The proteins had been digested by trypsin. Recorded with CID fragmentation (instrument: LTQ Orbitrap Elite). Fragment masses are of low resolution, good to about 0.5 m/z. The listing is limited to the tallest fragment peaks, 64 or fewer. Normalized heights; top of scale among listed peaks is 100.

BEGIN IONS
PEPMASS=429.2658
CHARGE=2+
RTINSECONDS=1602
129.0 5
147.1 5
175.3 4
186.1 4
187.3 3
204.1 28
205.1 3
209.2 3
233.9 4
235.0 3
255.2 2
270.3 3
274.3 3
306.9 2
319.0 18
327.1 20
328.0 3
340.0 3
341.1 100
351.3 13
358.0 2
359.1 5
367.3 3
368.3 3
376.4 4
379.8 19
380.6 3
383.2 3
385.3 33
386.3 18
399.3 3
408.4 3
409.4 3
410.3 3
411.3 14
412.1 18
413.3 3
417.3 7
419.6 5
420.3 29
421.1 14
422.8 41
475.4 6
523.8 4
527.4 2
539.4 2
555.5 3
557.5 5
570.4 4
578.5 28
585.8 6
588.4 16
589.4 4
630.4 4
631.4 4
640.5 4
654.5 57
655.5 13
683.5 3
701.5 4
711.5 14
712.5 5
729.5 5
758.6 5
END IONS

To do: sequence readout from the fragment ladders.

Given a precursor m/z of 429.2658 and a charge of 2+, the neutral mass equals 856.517 Da.

y ions: C-terminus first, starting mass water plus a proton (19.018):
y1 147.1: +128.1 = K/Q
y2 204.1: +57.0 = G
y4 475.4: +271.3 = a gap consistent with D + R
y5 588.4: +113.0 = L/I
y6 701.5: +113.1 = L/I
y7 758.6: +57.1 = G
MH+ minus the last y ion: 98.9 = V

b series | from N-terminus | start H+ (1.007):
b? 270.3: +269.3 = a gap consistent with L/I + R
b? 539.4: +269.1 = a gap consistent with L/I + R
b? 654.5: +115.1 = D
b? 711.5: +57.0 = G
From the end of the b ladder to the whole peptide (MH+, less water): 128.0 = K/Q

Given the precursor mass, the b ion at 539.4 and the y ion at 475.4 break bonds that are 156.3 apart: R

The peptide comes out as VGIIRDGK, calculated mass 856.513 Da. Telling L from I or K from Q takes more than these masses.

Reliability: confident
Matched peaks:
m/z 147.1: y1
m/z 204.1: y2
m/z 475.4: y4
m/z 588.4: y5
m/z 701.5: y6
m/z 351.3: y6++
m/z 758.6: y7
m/z 379.8: y7++
m/z 270.3: b3
m/z 539.4: b5
m/z 654.5: b6
m/z 711.5: b7
m/z 570.4: y5-H2O
m/z 420.3: p-H2O++
m/z 589.4: y5 iso1
m/z 655.5: b6 iso1
m/z 712.5: b7 iso1